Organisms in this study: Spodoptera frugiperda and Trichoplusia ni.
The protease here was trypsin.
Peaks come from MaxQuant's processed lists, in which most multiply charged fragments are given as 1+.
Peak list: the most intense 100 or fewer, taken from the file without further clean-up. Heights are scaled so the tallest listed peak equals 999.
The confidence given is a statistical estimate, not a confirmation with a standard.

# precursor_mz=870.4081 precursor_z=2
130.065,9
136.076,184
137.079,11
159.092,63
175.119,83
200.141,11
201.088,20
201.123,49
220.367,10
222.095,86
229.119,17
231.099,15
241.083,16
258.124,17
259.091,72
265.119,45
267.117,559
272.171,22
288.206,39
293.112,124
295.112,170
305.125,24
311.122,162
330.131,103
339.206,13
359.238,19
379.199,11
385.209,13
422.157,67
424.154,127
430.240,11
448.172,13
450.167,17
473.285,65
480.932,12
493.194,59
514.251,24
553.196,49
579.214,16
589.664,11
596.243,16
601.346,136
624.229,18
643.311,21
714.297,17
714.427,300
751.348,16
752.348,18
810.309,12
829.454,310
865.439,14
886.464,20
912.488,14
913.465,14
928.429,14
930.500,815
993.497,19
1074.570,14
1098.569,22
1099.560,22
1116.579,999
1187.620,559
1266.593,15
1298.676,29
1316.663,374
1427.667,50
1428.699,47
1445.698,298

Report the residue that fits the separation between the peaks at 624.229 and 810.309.
Between the peaks lies a gap of 186.080, matching tryptophan (W), for which the residue mass is 186.079.

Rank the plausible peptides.
MYEEAWTDIQNALR
Posterior probability: 0.99

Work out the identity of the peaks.
m/z 136.076: imm(Y)
m/z 137.079: imm(Y) 13C
m/z 159.092: imm(W)
m/z 175.119: y1
m/z 201.088: int(EA)
m/z 201.123: int(DI-CO)
m/z 229.119: int(DI)
m/z 231.099: int(EE-CO)
m/z 241.083: int(EE-H2O)
m/z 258.124: int(AW)
m/z 259.091: int(EE)
m/z 265.119: int(YE-CO)
m/z 267.117: a2
m/z 288.206: y2
m/z 293.112: int(YE)
m/z 295.112: b2
m/z 330.131: int(EEA)
m/z 359.238: y3
m/z 422.157: int(YEE)
m/z 424.154: b3
m/z 473.285: y4
m/z 493.194: int(YEEA)
m/z 553.196: b4
m/z 596.243: a5
m/z 601.346: y5
m/z 624.229: b5
m/z 714.427: y6
m/z 810.309: b6
m/z 829.454: y7
m/z 912.488: y8-H2O
m/z 913.465: y8-NH3
m/z 930.500: y8
m/z 1098.569: y9-H2O
m/z 1116.579: y9
m/z 1187.620: y10
m/z 1316.663: y11
m/z 1445.698: y12

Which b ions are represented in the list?
b2, b3, b4, b5 and b6.

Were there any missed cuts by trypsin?
Count: 0.

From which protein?
70 kDa peptidyl-prolyl isomerase-like (LOC113504947, A0A7E5WRK4, Trichoplusia ni), residues 241 to 254 (not unique: other genes encoding it, 1).